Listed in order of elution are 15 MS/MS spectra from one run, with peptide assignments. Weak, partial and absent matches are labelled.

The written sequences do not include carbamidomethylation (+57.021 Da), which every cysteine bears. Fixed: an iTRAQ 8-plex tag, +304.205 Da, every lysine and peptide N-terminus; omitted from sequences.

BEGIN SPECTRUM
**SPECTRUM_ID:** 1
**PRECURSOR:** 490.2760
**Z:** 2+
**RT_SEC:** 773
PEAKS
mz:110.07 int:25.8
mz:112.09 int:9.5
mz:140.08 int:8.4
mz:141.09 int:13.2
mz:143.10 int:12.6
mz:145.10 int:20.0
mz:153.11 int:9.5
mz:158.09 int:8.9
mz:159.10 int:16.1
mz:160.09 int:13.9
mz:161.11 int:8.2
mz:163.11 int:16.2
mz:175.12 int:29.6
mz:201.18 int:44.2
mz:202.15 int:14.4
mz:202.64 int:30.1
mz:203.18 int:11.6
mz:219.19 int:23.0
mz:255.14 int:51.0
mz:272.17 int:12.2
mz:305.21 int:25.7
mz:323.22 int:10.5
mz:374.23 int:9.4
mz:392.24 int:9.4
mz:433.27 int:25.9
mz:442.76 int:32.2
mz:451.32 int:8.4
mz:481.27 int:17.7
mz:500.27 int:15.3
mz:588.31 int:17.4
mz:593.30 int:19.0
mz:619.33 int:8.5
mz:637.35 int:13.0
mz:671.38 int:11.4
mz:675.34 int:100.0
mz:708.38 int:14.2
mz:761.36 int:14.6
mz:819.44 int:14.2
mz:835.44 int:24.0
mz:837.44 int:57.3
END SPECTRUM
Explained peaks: 175.12: y1 +R, 272.17: y2 +P, 588.31: y6, 392.24: b1 +S, 708.38: b5, 158.09: y1-17, 255.14: y2-17, 619.33: b4-18, 481.27: p-18(2+), 112.09: R-17 immonium
Peptide: SSASAPR 70%

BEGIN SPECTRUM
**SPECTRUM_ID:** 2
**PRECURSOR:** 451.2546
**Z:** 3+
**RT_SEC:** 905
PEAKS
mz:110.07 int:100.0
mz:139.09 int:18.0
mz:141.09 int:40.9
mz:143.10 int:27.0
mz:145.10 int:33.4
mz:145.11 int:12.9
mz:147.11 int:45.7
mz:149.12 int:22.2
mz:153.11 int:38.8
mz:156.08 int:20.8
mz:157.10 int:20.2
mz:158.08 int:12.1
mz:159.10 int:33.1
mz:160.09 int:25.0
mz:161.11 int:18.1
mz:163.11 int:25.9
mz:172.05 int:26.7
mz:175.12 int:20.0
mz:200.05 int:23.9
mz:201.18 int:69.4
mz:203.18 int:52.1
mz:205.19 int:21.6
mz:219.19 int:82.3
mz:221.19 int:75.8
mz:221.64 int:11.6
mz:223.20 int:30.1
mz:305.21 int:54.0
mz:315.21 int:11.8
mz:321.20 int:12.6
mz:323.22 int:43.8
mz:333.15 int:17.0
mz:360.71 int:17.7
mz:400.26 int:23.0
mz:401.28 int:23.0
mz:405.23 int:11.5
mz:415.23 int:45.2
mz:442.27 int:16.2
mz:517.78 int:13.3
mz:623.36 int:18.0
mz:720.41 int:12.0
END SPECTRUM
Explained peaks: none
Peptide: no confident match

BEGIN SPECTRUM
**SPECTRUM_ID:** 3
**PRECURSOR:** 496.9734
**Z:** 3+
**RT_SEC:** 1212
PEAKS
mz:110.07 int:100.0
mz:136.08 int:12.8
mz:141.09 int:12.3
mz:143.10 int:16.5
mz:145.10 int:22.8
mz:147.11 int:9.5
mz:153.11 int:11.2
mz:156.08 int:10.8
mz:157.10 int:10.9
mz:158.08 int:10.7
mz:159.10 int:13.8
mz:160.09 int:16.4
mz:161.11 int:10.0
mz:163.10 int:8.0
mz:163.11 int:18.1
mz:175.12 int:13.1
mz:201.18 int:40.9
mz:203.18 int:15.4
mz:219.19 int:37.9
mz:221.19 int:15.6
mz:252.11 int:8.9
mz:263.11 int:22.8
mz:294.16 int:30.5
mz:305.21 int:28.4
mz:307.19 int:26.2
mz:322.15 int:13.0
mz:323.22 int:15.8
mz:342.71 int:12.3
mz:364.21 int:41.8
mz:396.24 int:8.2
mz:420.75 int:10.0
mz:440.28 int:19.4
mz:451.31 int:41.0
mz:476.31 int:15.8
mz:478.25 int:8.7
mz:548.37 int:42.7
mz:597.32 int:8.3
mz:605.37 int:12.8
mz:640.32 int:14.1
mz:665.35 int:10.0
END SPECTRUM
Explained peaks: none
Peptide: no reliable match

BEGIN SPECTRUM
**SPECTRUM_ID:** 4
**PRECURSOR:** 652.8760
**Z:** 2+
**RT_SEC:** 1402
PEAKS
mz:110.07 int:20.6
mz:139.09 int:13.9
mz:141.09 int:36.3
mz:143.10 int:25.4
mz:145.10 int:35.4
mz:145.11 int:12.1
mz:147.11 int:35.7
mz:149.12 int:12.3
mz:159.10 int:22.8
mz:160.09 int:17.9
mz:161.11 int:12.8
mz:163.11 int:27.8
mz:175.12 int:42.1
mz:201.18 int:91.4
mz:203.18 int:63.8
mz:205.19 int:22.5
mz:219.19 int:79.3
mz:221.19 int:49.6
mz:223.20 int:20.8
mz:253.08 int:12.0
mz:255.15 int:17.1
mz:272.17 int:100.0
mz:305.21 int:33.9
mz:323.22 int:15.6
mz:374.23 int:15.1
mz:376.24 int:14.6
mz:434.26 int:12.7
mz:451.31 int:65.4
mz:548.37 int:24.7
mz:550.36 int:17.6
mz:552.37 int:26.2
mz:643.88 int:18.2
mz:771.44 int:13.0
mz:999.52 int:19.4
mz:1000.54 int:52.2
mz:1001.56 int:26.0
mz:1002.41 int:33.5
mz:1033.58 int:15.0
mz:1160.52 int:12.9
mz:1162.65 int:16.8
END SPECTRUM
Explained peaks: 175.12: y1 +R, 272.17: y2 +P, 771.44: y7, 1033.58: b7, 255.15: y2-17, 643.88: p-18(2+)
Peptide: TQGTIVEPR 70%

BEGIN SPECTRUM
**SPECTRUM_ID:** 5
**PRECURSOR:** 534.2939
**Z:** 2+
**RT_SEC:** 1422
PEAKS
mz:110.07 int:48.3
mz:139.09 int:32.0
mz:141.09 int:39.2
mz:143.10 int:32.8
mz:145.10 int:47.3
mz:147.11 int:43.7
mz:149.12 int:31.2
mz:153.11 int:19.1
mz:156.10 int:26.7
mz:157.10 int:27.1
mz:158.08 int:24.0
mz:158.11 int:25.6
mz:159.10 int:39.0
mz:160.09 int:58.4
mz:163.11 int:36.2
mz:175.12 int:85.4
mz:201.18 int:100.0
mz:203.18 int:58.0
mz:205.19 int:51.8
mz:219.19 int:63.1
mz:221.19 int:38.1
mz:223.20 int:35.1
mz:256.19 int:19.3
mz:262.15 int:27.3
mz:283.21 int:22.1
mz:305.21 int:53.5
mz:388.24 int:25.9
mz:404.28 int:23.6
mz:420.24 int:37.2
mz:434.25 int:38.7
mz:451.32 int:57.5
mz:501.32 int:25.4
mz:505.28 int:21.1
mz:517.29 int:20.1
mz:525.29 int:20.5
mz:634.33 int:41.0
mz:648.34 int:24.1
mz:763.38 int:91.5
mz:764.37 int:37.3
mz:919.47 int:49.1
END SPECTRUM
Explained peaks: none
Peptide: unidentified

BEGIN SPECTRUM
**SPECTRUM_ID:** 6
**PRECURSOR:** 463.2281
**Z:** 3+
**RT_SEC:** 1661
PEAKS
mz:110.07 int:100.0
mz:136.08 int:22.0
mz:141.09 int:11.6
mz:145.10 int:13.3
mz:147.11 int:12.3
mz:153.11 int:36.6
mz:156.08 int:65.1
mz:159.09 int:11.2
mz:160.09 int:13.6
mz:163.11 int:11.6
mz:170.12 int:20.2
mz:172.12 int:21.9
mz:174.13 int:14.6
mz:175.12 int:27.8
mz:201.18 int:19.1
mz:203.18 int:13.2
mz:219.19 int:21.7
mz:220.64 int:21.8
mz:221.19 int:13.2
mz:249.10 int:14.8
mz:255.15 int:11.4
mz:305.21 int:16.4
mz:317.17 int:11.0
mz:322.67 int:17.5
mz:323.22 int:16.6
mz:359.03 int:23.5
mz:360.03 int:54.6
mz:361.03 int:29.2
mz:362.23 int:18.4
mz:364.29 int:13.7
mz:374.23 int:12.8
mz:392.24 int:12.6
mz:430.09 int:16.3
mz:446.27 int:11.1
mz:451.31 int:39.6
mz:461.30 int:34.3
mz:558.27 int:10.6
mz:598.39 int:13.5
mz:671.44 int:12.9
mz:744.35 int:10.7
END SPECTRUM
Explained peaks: 175.12: y1 +R, 558.27: y4 +YYG, 744.35: y5 +W, 392.24: b1 +S, 322.67: b3(2+) +HD, 110.07: H immonium, 136.08: Y immonium, 159.09: W immonium
Peptide: SHDWYYGR 60%

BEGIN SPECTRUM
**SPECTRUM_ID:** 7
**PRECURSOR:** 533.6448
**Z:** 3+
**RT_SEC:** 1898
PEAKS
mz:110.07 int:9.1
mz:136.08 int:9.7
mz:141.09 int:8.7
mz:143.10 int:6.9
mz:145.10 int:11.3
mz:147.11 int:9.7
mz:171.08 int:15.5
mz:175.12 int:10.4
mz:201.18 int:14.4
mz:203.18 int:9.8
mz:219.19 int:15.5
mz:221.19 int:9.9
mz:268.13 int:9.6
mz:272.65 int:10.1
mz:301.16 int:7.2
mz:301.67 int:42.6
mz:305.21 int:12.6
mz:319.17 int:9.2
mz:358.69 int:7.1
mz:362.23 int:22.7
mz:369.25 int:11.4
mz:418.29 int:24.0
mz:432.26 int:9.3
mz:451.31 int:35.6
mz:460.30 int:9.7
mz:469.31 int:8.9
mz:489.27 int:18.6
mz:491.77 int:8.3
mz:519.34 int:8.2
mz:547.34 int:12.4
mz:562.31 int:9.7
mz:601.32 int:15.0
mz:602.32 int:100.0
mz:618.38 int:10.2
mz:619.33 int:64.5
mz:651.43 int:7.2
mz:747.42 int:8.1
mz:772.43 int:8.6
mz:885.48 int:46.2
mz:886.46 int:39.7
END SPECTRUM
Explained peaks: 451.31: y1 +K, 651.43: y3 +SL, 418.29: b1 +L, 547.34: b2 +E, 618.38: b3 +A, 747.42: b4 +E, 519.34: a2
Peptide: LEAESNSLK 85%
Precursor mass error: -0.7 ppm

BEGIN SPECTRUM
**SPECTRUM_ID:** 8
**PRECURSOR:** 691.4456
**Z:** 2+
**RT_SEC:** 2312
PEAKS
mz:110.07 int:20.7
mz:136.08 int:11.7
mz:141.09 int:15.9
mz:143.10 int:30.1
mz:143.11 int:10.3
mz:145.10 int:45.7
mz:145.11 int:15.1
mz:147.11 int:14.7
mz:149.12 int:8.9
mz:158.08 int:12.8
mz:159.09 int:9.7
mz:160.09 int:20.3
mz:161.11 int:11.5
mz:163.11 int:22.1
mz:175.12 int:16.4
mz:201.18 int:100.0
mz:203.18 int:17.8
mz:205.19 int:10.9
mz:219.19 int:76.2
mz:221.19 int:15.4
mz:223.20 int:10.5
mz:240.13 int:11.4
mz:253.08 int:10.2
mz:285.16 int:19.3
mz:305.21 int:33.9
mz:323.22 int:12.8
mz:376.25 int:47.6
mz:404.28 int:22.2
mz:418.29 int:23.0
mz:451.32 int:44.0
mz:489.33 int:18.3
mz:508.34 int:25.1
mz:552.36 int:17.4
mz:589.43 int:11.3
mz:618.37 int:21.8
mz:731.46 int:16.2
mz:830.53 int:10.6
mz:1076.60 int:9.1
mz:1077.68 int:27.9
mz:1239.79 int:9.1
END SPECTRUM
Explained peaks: 451.32: y1 +K, 552.36: y2 +T, 376.25: b1 +A, 489.33: b2 +I, 618.37: b3 +E, 731.46: b4 +L, 830.53: b5 +V, 305.21: whole tag
Peptide: AIELVTK 85%
Precursor mass error: -2.6 ppm

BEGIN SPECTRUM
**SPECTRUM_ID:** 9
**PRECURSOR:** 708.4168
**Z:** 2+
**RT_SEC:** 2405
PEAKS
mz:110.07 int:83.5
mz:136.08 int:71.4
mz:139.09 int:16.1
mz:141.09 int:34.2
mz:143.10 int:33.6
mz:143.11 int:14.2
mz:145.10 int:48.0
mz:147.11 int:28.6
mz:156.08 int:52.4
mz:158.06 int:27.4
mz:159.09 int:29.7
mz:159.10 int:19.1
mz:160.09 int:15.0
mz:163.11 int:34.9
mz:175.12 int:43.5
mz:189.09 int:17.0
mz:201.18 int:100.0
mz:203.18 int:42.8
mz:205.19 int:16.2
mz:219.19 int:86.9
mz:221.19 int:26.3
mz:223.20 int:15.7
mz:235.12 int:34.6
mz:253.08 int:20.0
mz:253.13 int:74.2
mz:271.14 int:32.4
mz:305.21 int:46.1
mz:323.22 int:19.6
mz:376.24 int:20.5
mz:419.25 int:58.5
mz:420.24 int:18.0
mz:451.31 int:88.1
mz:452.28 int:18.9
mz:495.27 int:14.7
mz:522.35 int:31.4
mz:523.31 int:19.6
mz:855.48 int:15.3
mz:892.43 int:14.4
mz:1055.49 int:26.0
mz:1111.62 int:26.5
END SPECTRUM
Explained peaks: none
Peptide: no confident match

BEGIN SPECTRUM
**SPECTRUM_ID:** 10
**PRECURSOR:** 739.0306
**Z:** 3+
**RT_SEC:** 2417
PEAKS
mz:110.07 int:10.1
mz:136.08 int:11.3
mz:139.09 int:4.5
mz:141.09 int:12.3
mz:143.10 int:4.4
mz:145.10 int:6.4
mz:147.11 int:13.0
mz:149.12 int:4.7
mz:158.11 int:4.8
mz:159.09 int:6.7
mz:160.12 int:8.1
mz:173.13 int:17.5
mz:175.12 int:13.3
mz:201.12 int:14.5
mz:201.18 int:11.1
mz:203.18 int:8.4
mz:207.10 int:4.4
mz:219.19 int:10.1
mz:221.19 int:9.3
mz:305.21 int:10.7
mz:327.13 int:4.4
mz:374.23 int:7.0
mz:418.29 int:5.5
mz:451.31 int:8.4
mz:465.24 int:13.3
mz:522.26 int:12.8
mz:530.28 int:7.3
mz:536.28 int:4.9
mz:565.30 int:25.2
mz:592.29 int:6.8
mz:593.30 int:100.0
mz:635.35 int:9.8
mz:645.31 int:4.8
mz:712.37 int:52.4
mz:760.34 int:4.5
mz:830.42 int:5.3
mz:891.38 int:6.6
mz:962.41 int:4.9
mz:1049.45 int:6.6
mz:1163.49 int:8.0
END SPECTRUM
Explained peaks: 175.12: y1 +R, 536.28: b2 +AC, 635.35: b3 +V
Peptide: ACVPSSPAAEQEQSFFR 50%

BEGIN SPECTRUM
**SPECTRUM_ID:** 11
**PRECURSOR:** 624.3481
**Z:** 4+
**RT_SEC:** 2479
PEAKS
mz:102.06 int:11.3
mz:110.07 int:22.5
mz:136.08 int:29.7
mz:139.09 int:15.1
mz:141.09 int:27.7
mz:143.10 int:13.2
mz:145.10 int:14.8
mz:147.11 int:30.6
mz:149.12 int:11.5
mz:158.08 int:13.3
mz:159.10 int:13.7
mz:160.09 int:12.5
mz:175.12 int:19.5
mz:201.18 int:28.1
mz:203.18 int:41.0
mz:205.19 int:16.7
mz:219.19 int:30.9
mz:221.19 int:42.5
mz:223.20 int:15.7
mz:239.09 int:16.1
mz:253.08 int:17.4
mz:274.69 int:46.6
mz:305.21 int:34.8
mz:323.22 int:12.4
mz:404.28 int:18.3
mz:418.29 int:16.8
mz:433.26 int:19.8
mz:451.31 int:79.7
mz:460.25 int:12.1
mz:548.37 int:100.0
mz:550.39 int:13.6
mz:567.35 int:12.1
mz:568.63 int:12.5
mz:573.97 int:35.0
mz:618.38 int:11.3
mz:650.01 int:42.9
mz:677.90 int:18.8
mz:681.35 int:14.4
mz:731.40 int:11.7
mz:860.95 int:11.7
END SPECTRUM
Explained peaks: none
Peptide: no reliable match

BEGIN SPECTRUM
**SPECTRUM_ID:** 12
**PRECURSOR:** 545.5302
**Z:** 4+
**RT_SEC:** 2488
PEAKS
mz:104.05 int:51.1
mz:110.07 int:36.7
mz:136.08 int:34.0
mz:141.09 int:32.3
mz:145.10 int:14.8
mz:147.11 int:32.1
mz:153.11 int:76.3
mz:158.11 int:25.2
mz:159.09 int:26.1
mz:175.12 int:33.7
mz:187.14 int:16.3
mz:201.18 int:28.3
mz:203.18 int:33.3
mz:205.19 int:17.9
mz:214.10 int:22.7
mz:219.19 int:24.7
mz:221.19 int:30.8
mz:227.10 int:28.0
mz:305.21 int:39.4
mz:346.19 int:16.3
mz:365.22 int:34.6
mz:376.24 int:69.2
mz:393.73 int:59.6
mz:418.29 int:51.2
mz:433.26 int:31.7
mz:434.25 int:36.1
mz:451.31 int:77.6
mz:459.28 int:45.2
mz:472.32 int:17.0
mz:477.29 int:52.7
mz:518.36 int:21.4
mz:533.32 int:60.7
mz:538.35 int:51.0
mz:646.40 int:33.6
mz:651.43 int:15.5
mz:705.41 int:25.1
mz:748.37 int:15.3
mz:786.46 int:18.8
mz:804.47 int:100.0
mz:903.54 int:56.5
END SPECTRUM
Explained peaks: none
Peptide: no confident match

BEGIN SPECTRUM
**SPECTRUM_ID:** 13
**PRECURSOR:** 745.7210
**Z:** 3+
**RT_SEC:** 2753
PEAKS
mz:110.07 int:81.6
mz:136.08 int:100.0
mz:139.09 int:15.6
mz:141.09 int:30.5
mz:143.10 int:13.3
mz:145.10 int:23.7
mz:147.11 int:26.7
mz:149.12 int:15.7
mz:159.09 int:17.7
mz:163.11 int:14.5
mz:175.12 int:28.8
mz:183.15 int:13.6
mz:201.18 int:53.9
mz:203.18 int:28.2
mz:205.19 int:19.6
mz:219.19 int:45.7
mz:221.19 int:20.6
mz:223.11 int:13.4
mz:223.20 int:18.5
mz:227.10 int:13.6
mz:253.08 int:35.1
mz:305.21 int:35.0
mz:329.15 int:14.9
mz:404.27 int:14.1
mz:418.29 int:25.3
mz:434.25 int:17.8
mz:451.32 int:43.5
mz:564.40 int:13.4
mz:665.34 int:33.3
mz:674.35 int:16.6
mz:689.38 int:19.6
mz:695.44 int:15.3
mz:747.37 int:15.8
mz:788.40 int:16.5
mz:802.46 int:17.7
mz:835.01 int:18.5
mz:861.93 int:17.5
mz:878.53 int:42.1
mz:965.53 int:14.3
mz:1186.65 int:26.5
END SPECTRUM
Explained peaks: 175.12: y1 +R, 674.35: y6, 434.25: b1 +E, 689.38: b4 +SPA, 802.46: b5 +I, 965.53: b6 +Y, 110.07: H immonium, 136.08: Y immonium
Peptide: ESPAIYVCSHLLEEGAR 65%

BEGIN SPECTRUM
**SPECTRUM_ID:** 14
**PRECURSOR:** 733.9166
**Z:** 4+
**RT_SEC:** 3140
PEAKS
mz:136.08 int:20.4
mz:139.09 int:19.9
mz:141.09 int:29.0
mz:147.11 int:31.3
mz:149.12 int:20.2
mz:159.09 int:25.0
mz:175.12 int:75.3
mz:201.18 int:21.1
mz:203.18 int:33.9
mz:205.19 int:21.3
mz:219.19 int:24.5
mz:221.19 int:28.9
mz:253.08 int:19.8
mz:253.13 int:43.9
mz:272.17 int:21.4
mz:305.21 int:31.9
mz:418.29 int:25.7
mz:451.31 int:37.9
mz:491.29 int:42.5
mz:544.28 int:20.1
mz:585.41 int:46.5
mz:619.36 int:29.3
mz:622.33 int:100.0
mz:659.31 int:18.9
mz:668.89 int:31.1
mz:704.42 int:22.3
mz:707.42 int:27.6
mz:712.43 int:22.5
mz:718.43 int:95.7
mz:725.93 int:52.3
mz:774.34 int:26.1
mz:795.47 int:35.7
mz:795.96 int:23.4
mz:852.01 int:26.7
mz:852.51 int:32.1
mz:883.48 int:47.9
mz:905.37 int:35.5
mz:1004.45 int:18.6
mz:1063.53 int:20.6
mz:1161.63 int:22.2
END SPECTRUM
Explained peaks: 175.12: y1 +R, 272.17: y2 +P, 544.28: y5 +SAN, 659.31: y6 +D, 774.34: y7 +D, 905.37: y8 +M, 1004.45: y9 +V, 619.36: b5(2+), 668.89: b6(2+) +V, 718.43: b7(2+) +V, 795.47: b9(2+) +PG, 852.01: b10(2+) +L, 852.51: b10(2+) M+1
Peptide: KFHDTVVPGLLLVMDDSANPR 90%
Precursor mass error: +9.2 ppm

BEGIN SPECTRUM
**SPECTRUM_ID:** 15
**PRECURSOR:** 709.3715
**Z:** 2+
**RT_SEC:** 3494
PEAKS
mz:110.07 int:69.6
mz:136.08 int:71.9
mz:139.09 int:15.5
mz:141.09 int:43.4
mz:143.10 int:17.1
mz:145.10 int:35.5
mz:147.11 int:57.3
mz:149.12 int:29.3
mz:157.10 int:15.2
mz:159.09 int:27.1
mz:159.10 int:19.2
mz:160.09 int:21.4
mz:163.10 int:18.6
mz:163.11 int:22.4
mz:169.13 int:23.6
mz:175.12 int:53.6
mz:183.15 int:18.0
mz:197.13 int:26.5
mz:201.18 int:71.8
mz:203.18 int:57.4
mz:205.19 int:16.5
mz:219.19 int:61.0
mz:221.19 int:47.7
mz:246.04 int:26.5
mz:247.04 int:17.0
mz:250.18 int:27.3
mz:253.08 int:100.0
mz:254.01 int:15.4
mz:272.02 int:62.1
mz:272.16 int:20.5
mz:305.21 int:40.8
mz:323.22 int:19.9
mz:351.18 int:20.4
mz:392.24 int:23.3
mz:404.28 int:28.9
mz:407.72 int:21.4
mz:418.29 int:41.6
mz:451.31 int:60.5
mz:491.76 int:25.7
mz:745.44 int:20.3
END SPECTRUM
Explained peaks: none
Peptide: not identified

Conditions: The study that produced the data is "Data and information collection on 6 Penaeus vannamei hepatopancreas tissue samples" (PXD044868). The sample was taken from Penaeus vannamei. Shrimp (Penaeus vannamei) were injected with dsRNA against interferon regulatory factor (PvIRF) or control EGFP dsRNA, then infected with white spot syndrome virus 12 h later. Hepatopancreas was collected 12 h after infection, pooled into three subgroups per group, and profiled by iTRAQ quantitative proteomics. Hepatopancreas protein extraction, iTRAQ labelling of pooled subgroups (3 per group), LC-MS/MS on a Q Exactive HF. Conditions of this sample: material: hepatopancreas; treatment: white spot syndrome virus infection; time: 12 h post infection. Digestion enzyme: trypsin. MS/MS acquired on Q Exactive HF.